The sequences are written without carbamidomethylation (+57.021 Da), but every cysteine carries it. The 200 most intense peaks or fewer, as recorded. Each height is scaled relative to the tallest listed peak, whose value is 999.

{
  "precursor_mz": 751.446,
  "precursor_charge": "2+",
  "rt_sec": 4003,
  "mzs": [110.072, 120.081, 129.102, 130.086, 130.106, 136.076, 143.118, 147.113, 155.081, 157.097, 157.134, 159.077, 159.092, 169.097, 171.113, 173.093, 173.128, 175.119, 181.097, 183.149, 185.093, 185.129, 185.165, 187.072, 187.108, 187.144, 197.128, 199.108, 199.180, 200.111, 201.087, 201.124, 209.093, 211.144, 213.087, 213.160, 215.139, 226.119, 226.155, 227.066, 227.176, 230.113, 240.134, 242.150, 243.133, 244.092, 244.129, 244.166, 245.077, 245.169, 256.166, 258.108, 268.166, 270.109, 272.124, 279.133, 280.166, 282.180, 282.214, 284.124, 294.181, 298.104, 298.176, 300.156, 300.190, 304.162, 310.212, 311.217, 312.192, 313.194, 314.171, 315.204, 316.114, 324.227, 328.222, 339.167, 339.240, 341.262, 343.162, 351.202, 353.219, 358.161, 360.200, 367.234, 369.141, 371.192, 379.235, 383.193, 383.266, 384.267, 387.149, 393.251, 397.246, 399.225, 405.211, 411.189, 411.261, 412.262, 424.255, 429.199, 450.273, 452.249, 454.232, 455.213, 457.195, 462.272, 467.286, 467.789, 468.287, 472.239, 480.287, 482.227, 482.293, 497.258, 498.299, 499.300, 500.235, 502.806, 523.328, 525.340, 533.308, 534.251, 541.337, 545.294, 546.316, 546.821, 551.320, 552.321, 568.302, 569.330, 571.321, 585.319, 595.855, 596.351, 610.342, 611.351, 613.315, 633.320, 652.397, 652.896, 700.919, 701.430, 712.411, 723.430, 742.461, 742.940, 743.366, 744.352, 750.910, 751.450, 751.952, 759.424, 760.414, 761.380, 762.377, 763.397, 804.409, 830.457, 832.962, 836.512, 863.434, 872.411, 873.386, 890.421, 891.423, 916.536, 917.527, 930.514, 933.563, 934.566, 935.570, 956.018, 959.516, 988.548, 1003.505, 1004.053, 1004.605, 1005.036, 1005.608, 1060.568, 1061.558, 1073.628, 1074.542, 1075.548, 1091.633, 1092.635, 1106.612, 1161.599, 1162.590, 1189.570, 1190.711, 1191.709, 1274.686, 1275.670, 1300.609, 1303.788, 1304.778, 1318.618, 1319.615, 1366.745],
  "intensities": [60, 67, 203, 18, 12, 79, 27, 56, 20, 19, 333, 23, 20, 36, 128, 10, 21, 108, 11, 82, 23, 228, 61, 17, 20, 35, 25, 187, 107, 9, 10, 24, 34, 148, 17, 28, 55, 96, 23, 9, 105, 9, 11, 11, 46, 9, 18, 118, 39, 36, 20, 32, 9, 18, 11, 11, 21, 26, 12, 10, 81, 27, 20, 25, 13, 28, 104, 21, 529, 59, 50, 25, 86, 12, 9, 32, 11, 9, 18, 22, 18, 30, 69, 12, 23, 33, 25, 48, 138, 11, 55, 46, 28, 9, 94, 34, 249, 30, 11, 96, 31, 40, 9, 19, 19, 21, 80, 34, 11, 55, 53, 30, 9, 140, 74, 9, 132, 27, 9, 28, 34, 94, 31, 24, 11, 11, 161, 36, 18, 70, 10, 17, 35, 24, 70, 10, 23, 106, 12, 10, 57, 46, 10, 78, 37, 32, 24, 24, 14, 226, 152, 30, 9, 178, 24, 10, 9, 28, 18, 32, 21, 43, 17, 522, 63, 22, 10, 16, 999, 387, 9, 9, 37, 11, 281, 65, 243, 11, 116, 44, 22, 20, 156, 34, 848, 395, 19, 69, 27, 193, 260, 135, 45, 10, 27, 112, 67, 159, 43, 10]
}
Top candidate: TPLVSAPILIHGQR (confidence 99%)
PTMs: none
Molecular formula: C68H116N20O18
Monoisotopic mass: 1500.8776 Da
Share of listed intensity explained: 55%
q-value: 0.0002
From protein: DNA gyrase subunit B (gyrB, A0ABX6EFU8)
Observed mass: 1500.877 Da
Order taken from the database: G12-Q13
Fragment matches: 933.563 = y8, 1091.633 = y10, 312.192 = b3, 1092.635 = y10 13C, 934.566 = y8 13C, 1190.711 = y11, 411.261 = b4, 1004.605 = y9, 751.450 = p++, 199.108 = b2, 551.320 = b6-H2O, 751.952 = p++ 13C, 211.144 = int PL, 497.258 = y4, 383.266 = a4, 1191.709 = y11 13C, 171.113 = a2, 1005.608 = y9 13C, 1303.788 = y12, 175.119 = y1, 199.180 = int IL-CO, 227.176 = int IL, 310.212 = int PLV, 183.149 = int PL-CO, 294.181 = b3-H2O, 467.286 = y8++, 723.430 = y6, 610.342 = y5, 569.330 = b6, 360.200 = y3, 185.165 = int LV-CO, 110.072 = immonium H, 313.194 = b3 13C, 700.919 = y13++, 480.287 = b5-H2O, 393.251 = b4-H2O, 169.097 = int AP, 552.321 = b6-H2O 13C, 595.855 = y11++, 467.789 = y8++ 13C, 836.512 = y7, 742.940 = p-NH3++, 541.337 = a6, 412.262 = b4 13C, 397.246 = int PLVS, 213.160 = int LV, 502.806 = y9++, 282.180 = int API, 596.351 = y11++ 13C, 159.077 = int SA, 916.536 = y8-NH3, 311.217 = int PLV 13C, 187.108 = int VS, 1073.628 = y10-H2O, 300.190 = int LVS, 652.397 = y12++, 324.227 = int PIL, 181.097 = b2-H2O, 384.267 = a4 13C, 468.287 = y8++ 13C2, 546.821 = y10++ 13C, 546.316 = y10++, 652.896 = y12++ 13C, 611.351 = y5 13C, 935.570 = y8 13C2, 200.111 = b2 13C

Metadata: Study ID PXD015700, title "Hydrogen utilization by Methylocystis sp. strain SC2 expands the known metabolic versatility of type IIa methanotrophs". The analysed material came from Methylocystis hydrogenophila. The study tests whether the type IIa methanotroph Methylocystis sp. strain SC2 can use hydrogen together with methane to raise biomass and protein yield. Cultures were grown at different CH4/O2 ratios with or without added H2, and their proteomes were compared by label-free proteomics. Experimental condition: strain: SC2; material: cells. Protein digestion was performed with trypsin. Note that the instrument was Q Exactive.